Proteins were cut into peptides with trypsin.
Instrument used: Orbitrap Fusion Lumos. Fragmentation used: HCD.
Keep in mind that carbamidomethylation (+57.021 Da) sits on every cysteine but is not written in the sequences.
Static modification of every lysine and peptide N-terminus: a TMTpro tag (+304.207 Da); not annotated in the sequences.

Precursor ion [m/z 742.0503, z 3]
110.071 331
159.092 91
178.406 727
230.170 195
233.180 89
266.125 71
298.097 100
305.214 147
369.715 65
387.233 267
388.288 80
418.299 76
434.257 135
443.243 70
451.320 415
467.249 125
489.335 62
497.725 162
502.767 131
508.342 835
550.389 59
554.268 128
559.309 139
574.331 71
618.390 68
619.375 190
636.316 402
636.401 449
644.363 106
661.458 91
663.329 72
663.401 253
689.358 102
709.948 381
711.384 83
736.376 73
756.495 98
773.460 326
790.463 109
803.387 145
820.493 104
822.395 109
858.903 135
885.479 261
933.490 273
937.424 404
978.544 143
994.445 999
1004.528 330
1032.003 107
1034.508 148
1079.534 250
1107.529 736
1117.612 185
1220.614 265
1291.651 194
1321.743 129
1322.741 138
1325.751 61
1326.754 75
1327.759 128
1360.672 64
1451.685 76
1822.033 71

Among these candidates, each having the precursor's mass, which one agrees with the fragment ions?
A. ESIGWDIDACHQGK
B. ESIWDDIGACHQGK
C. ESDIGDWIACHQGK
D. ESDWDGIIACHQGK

(D)
How many b and y ions does each candidate match? 14 for A, 14 for B, 18 for C and 22 for D.

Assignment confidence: firm
Annotated peaks: 110.071 -> imm. H; 159.092 -> imm. W; 266.125 -> int HQ; 298.097 -> int CH; 305.214 -> intact tag; 387.233 -> y4²⁺; 434.257 -> b1; 451.320 -> y1; 467.249 -> y5²⁺; 502.767 -> y6²⁺; 508.342 -> y2; 559.309 -> y7²⁺; 618.390 -> y3-H2O; 619.375 -> y3-NH3; 636.316 -> b3; 636.401 -> y3; 644.363 -> y9²⁺; 736.376 -> precursor-NH3³⁺; 773.460 -> y4; 822.395 -> b4; 858.903 -> b12²⁺; 933.490 -> y5; 937.424 -> b5; 994.445 -> b6; 1004.528 -> y6; 1079.534 -> a7; 1107.529 -> b7; 1117.612 -> y7; 1220.614 -> b8; 1291.651 -> b9; 1451.685 -> b10